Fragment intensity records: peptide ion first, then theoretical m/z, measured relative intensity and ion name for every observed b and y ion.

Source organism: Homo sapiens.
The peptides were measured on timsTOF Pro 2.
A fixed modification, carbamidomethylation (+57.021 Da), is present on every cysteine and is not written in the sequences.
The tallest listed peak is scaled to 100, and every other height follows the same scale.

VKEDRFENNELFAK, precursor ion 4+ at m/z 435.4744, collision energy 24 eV
365.218;68.7 "y3"
478.302;49.0 "y4"
509.751;63.3 "b8^2+"
566.773;29.9 "b9^2+"
607.345;46.3 "y5"
631.294;100.0 "b10^2+"

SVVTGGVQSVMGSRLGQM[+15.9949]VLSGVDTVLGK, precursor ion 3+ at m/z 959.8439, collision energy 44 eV
286.176;57.1 "b3"
317.218;60.9 "y3"
387.224;76.4 "b4"
416.287;43.5 "y4"
501.267;35.4 "b6"
517.334;83.3 "y5"
544.322;14.3 "y11^2+"
600.335;43.5 "b7"
632.361;50.9 "y6"
673.348;37.3 "b14^2+"
728.394;34.2 "b8"
731.430;34.2 "y7"
788.451;60.3 "y8"
875.483;46.6 "y9"
914.494;48.4 "b10"
916.999;44.1 "y18^2+"
945.482;36.0 "b19^2+"
982.519;36.0 "y19^2+"
988.567;30.4 "y10"
1032.053;44.1 "y20^2+"
1045.535;71.4 "b11"
1075.569;34.2 "y21^2+"
1087.636;13.7 "y11"
1139.598;57.8 "y22^2+"
1189.133;68.9 "y23^2+"
1217.643;51.6 "y24^2+"
1246.154;30.4 "y25^2+"
1296.678;100.0 "y26^2+"
1346.212;66.5 "y27^2+"

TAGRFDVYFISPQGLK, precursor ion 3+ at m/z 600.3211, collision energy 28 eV
371.727;93.5 "y7^2+"
542.330;37.0 "y5"
629.362;100.0 "y6"
742.446;56.5 "y7"
747.378;68.5 "b7"
889.514;45.4 "y8"
910.442;50.0 "b8"
1057.510;48.1 "b9"

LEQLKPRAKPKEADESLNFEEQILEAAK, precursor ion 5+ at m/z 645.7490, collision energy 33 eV
418.230;100.0 "y4"
484.277;66.9 "b4"
531.314;84.8 "y5"
644.398;90.7 "y6"
645.406;22.0 "b11^2+"
772.456;76.3 "y7"
901.499;34.7 "y8"
936.562;56.8 "b8"
967.539;50.0 "b17^2+"
1024.560;76.3 "b18^2+"
1030.542;50.0 "y9"
1289.805;84.8 "b11"
1291.653;35.6 "y11"

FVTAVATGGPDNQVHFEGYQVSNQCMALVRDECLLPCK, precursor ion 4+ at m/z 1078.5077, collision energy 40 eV
247.144;85.1 "b2"
348.192;54.5 "b3"
419.229;78.4 "b4"
518.297;100.0 "b5"
589.334;88.0 "b6"
690.382;79.1 "b7"
747.404;74.6 "b8"
804.425;50.0 "b9"
919.438;54.5 "y7"
1190.566;83.6 "y9"
1242.579;70.9 "y20^2+"
1258.606;54.5 "b13"
1271.089;66.4 "y21^2+"